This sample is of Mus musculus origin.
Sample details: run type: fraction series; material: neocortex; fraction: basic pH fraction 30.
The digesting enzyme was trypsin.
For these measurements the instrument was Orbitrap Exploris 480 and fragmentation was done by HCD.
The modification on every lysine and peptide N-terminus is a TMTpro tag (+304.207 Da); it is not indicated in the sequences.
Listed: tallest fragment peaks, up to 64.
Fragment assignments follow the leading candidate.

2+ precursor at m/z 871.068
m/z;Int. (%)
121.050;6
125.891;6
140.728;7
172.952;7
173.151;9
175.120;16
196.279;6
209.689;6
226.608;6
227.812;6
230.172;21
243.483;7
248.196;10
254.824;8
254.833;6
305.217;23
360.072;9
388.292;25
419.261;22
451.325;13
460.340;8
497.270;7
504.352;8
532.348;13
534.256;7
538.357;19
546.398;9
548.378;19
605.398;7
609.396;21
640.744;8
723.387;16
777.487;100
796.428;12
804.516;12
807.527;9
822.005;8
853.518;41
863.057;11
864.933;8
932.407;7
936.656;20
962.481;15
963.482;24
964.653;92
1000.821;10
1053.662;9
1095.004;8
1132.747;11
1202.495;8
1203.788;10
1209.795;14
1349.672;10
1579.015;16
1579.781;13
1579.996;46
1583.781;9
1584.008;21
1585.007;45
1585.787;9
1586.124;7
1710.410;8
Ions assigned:
305.217 cleaved tag
419.261 b1+
451.325 y1+
504.352 a2+
532.348 b2+
538.357 y2+
605.398 y6++
609.396 y3+
777.487 y5+
936.656 a3+
964.653 b3+
1132.747 b5+
1203.788 b6+
1209.795 y6+
Suggested sequence: NLKPAASK (firm, 99%)
Formula: C60[13C]21H140N14[15N]6O20; Backbone bonds with an ion: 6 of 7; Protein: PDZ and LIM domain protein 4 (Pdlim4, P70271); Location: 234-241; Organism: Mus musculus; Observed mass: 1740.121 Da; Order not shown by the fragments: P4-A5